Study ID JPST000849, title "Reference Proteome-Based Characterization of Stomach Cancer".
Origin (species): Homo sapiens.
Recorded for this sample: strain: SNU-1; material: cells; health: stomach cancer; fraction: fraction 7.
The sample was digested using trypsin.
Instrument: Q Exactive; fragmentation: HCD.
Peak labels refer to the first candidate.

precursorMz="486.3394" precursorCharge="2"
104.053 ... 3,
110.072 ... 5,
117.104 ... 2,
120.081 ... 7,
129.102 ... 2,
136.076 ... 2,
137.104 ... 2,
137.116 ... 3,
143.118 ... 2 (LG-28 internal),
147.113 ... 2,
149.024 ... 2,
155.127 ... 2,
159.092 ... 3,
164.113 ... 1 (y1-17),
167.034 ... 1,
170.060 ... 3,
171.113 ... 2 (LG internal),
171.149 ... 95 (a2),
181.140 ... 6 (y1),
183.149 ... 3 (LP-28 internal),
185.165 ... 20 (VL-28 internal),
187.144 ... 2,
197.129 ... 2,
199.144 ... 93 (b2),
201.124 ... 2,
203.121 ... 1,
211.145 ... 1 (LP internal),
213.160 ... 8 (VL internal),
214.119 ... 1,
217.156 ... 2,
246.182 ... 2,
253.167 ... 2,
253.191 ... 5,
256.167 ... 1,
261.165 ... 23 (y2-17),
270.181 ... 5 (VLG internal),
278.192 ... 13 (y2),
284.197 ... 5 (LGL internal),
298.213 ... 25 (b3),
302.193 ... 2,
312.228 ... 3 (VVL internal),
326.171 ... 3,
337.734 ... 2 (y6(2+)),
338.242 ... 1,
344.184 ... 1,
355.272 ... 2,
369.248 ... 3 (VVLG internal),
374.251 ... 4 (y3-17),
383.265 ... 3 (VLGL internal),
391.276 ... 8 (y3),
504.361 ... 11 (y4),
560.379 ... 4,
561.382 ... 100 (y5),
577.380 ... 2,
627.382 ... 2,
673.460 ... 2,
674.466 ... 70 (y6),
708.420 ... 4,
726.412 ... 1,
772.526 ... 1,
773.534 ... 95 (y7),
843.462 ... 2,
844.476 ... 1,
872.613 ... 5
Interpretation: VVVLGLLPR[+6.0201]
Chance of being right: 0.99
Also possible: none in contention
Modifications: a heavy SILAC label on R9 | Calculated mass: 970.6635 Da | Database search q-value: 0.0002 | From protein: Platelet-activating factor acetylhydrolase IB subunit alpha1 (PAFAH1B3, Q15102) | Protein positions: 133-141 | Organism: Homo sapiens | Stretches of unproven order: none